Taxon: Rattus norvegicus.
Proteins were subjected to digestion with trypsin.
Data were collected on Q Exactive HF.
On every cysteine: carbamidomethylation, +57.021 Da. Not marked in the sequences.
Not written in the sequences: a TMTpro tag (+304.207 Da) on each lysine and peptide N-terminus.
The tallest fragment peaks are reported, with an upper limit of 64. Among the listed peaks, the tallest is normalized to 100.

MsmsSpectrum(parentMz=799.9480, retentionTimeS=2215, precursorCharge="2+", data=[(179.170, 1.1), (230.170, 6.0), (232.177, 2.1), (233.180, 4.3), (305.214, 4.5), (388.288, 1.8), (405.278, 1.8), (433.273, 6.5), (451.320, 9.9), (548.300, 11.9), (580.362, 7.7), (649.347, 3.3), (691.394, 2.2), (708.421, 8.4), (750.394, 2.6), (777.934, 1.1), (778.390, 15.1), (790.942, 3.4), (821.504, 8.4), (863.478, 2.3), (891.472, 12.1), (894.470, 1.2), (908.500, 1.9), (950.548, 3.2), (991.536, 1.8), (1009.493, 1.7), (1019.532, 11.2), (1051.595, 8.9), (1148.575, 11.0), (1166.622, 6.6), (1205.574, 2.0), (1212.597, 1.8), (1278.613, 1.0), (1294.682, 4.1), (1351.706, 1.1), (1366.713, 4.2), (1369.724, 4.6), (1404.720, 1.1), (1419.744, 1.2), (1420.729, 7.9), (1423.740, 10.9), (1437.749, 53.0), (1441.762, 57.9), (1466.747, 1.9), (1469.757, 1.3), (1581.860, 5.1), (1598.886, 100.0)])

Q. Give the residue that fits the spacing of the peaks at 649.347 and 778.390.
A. The difference is 129.043, which corresponds to glutamate (E), residue mass 129.043.

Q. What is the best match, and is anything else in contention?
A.
#1 QDTELQEK, 99%

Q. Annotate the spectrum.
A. [(305.21, "tag ion"), (405.28, "a1"), (433.27, "b1"), (451.32, "y1"), (548.30, "b2"), (580.36, "y2"), (649.35, "b3"), (691.39, "y3-NH3"), (708.42, "y3"), (750.39, "a4"), (778.39, "b4"), (790.94, "precursor-H2O²⁺"), (821.50, "y4"), (863.48, "a5"), (891.47, "b5"), (950.55, "y5"), (991.54, "a6"), (1019.53, "b6"), (1051.60, "y6"), (1148.58, "b7"), (1166.62, "y7"), (1598.89, "precursor")]